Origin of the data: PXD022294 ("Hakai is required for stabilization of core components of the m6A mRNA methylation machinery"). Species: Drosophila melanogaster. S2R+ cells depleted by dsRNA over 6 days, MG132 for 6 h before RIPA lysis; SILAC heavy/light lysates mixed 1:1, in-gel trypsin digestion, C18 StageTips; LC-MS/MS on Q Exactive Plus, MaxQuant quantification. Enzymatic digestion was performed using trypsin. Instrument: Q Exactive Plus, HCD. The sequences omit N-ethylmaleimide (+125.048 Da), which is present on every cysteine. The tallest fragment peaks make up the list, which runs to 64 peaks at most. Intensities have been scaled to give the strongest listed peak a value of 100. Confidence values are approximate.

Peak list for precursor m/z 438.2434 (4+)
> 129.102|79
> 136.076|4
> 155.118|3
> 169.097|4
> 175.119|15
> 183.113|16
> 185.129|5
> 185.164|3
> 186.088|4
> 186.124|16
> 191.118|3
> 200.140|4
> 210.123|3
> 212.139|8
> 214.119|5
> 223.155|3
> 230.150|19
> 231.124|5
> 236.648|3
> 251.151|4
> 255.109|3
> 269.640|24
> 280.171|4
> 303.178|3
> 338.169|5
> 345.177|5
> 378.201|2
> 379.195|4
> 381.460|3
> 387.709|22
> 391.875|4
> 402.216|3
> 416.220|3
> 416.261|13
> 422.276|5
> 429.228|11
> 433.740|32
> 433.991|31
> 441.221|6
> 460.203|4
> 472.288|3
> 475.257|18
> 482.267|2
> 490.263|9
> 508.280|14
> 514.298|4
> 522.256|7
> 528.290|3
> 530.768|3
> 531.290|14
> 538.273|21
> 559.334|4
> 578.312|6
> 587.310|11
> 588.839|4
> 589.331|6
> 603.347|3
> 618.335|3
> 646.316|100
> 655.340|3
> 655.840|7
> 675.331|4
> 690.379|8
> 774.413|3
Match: QVVLHIQEKHPHER, 0.99
Chemical formula: C77H124N26O21
Monoisotopic mass: 1748.9434 Da
Precursor mass error: +0.6 ppm
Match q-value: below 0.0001
Protein match: Small ovary, isoform A (sov, Q9W3W6)
Measured neutral mass: 1748.944 Da
Assigned peaks:
- parent-H2O 4+, 433.740
- parent-NH3 4+, 433.991
- y4 2+, 269.640
- y4, 538.273
- y11 3+, 475.257
- y1, 175.119
- y12 3+, 508.280
- y9 2+, 587.310
- y8-NH3 2+, 522.256
- y10 2+, 655.840
- y3, 441.221
- b4-H2O, 422.276
- y5 2+, 338.169
- b5-H2O, 559.334
- b5-H2O 2+, 280.171
- y5, 675.331
- a2, 200.140
- y9 3+, 391.875
- y12 4+, 381.460
- y8 2+, 530.768
- b2-H2O, 210.123
- y6 2+, 402.216